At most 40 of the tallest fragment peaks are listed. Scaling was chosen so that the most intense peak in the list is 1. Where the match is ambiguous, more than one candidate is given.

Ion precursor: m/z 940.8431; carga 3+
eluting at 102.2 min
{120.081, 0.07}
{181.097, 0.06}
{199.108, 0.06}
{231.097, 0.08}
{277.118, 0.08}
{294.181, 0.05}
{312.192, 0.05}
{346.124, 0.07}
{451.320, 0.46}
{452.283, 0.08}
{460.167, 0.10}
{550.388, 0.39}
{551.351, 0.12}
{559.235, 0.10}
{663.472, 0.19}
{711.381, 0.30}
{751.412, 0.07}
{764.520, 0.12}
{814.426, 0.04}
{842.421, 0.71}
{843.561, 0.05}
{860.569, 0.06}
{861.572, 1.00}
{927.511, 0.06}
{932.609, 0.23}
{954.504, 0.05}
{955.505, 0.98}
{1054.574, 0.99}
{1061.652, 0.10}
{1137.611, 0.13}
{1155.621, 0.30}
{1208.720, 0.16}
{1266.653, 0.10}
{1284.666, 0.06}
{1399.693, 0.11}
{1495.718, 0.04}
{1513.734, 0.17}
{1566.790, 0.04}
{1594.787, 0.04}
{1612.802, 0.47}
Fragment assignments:
451.32 y1+ +K[+304.2071]
550.39 y2+ +V
663.47 y3+ +L
764.52 y4+ +T
861.57 y5+ +P
932.61 y6+ +A
1061.65 y7+ +E
1208.72 y8+ +F
452.28 b1+ +[+304.2071]-F
551.35 b2+ +V
711.38 b3+ +C[+57.0215]
842.42 b4+ +M
955.51 b5+ +L
1054.57 b6+ +V
1155.62 b7+ +T
1284.67 b8+ +E
1399.69 b9+ +D
1513.73 b10+ +N
1612.80 b11+ +V
843.56 y5-H2O+
1137.61 b7-H2O+
1266.65 b8-H2O+
1495.72 b10-H2O+
1594.79 b11-H2O+
814.43 a4+
927.51 a5+
181.10 internal PT-H2O
199.11 internal PT
231.10 internal TE
277.12 internal FE
294.18 internal PTL-H2O
312.19 internal PTL
346.12 internal TED
460.17 internal TEDN
120.08 Imm-F
Hits:
  [+304.2071]-FVC[+57.0215]MLVTEDNVFEAPTLVK[+304.2071] 99%
Calculated monoisotopic mass: 2819.5099 Da; Precursor mass error: -0.8 ppm; Intensity explained: 96%; Bonds covered: 18 of 18; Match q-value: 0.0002; Protein: CD166 antigen (Alcam, O35112); Location: 111-129; Species: Rattus norvegicus; Observed mass: 2819.507 Da; Order taken from the database: none

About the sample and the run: Sample species: Rattus norvegicus. Recorded for this sample: material: hippocampus; time: aged (70 weeks old at start); tmt mix: ethanol gavage and water gavage rats; fraction: 11. The digest was prepared with trypsin. MS/MS acquired on Q Exactive HF.